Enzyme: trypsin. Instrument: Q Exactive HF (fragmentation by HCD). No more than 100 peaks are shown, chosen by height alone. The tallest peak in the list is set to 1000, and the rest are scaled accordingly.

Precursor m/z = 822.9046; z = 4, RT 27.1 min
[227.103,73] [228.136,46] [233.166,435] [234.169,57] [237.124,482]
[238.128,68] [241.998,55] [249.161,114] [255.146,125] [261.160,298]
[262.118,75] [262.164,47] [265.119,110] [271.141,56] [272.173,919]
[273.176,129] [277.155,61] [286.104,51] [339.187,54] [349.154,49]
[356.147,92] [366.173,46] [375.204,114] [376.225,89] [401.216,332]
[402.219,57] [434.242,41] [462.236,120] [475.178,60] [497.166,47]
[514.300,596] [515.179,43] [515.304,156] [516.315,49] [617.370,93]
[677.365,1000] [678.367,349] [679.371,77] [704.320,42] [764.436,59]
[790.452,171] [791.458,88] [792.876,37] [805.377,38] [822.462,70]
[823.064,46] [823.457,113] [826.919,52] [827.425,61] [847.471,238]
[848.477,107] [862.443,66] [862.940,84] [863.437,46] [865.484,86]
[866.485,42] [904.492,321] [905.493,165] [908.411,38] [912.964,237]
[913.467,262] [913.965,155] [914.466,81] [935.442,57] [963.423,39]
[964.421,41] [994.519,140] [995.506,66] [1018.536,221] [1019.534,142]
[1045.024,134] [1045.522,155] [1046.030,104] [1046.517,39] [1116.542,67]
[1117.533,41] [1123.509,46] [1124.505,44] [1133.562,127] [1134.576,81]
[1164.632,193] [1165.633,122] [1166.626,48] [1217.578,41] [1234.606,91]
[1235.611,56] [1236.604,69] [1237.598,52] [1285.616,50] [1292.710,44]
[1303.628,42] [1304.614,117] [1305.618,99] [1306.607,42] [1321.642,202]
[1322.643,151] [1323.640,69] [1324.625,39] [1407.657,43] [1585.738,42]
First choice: IFNSPEEYKFNTNINGVSTDNGGLYIEPR (99%)
Precursor mass error: +4.8 ppm | Matched intensity: 65% | Bond coverage: 16 of 28 | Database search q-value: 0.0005 | Measured neutral mass: 3287.589 Da
Interpreted peaks:
227.10	internal PE
228.14	internal NI
233.17	a2
234.17	a2 iso1
249.16	internal LY-CO
255.15	y2-NH3
261.16	b2
262.12	internal FN
262.16	b2 iso1
271.14	internal NGV
272.17	y2
273.18	y2 iso1
277.16	internal LY
339.19	y5(2+)
349.15	internal FNS
356.15	internal PEE
375.20	b3
401.22	y3
402.22	y3 iso1
434.24	a4
462.24	b4
514.30	y4
515.30	y4 iso1
677.37	y5
678.37	y5 iso1
679.37	y5 iso2
790.45	y6
791.46	y6 iso1
792.88	b13(2+)
847.47	y7
848.48	y7 iso1
904.49	y8
905.49	y8 iso1
1018.54	y9
1019.53	y9 iso1
1116.54	y10-NH3
1133.56	y10
1217.58	y11-NH3
1234.61	y11
1235.61	y11 iso1
1236.60	y22(2+)
1303.63	y12-H2O
1304.61	y12-NH3
1305.62	y12-NH3 iso1
1321.64	y12
1322.64	y12 iso1
1323.64	y12 iso2